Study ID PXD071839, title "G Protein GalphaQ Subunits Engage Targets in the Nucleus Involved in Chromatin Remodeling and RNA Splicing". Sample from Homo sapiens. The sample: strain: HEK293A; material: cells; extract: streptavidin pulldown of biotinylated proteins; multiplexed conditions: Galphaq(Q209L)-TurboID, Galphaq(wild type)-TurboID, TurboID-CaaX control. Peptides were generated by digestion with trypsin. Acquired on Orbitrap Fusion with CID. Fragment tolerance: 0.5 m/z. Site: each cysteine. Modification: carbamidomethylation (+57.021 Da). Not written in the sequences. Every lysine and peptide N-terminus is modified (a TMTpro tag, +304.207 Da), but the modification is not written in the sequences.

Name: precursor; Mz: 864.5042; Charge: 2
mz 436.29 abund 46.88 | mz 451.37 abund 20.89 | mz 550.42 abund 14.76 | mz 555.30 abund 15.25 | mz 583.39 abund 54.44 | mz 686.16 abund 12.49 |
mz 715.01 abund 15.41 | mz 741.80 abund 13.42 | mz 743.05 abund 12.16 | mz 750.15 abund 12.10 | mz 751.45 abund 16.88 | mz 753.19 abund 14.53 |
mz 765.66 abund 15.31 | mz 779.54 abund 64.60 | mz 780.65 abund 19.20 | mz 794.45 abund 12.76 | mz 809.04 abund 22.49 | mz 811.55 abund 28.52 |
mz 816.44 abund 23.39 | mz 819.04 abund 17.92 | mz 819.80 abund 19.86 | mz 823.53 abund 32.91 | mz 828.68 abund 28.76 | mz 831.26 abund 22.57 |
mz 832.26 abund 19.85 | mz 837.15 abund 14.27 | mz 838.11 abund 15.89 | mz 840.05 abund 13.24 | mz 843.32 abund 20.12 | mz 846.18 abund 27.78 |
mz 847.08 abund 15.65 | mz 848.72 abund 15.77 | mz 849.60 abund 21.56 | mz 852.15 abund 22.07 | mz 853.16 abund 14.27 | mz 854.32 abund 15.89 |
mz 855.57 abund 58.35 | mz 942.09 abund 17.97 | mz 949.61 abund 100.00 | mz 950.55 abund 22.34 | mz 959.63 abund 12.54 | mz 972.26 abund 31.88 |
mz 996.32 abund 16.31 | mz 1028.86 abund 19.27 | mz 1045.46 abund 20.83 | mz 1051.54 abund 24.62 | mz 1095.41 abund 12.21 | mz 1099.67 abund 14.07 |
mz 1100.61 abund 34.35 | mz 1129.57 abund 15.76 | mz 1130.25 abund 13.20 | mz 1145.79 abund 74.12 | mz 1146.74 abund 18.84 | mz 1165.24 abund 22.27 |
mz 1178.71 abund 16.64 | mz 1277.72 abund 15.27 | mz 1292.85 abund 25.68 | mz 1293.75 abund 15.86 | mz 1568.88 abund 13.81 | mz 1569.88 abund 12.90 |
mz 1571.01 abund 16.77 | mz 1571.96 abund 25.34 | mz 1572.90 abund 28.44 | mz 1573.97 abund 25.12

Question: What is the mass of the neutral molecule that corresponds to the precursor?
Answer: Mass (neutral) 1726.994 Da, computed as (m/z − 1.00728) × 2.

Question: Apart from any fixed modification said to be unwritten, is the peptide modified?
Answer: No, there is none to report.

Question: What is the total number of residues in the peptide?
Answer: 10 amino acid residues.

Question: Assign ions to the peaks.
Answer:
b1: 436.29
y1: 451.37
y2: 550.42
a2: 555.30
b2: 583.39
a4: 751.45
y4: 765.66
b4: 779.54
b4 isotope: 780.65
p-H2O²⁺: 855.57
y6: 949.61
y6 isotope: 950.55
y8: 1145.79
y8 isotope: 1146.74
b8: 1178.71
b9: 1277.72
y9: 1292.85
y9 isotope: 1293.75

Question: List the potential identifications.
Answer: MFPVPSSQVK, probability 99%

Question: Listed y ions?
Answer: y1, y2, y4, y6, y8 and y9.